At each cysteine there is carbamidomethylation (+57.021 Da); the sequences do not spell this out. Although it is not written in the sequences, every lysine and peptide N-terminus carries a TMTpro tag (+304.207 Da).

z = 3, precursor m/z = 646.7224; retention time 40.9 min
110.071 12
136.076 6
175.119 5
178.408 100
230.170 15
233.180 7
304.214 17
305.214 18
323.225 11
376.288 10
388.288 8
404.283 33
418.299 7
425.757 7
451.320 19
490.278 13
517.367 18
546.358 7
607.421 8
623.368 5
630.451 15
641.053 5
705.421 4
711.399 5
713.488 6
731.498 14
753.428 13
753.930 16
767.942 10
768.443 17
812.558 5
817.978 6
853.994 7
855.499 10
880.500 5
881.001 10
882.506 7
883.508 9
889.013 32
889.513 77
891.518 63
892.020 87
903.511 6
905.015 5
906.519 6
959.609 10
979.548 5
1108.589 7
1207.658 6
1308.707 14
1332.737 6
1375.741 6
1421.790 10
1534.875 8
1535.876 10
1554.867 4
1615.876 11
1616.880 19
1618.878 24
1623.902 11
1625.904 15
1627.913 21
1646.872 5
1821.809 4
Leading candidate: VLLTVEEQDRK
Match probability: 0.99
Mods: only the fixed ones | Mass error: +0.6 ppm | Bond coverage: 9 of 10 | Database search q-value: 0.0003 | From protein: Heat shock 70 kDa protein 13 (HSPA13, P48723) | Measured neutral mass: 1937.145 Da | Cleavage: one end was not made by the enzyme
Assignments: 304.214 is y2++, 305.214 is cleaved tag, 376.288 is a1, 404.283 is b1, 425.757 is y4++, 451.320 is y1, 490.278 is y5++, 517.367 is b2, 607.421 is y2, 630.451 is b3, 641.053 is precursor-NH3+++, 705.421 is y3-NH3, 711.399 is y9++, 713.488 is b4-H2O, 731.498 is b4, 767.942 is y10++, 768.443 is y10++ isotope, 812.558 is b5-H2O, 959.609 is b6, 979.548 is y5, 1108.589 is y6, 1207.658 is y7, 1308.707 is y8, 1421.790 is y9, 1534.875 is y10, 1535.876 is y10 isotope

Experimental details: This sample is of Homo sapiens origin. Sample details: strain: HCT116; material: cell lysate; extract: soluble fraction after 48-58 °C heat gradient; multiplexed treatments: water control, O-acetyl-ADP-ribose, ADP-ribose, nicotinamide, NAD, AMP (1 mM each). Peptides were generated by digestion with trypsin. Mass spectrometer Orbitrap Fusion Lumos, fragmentation HCD.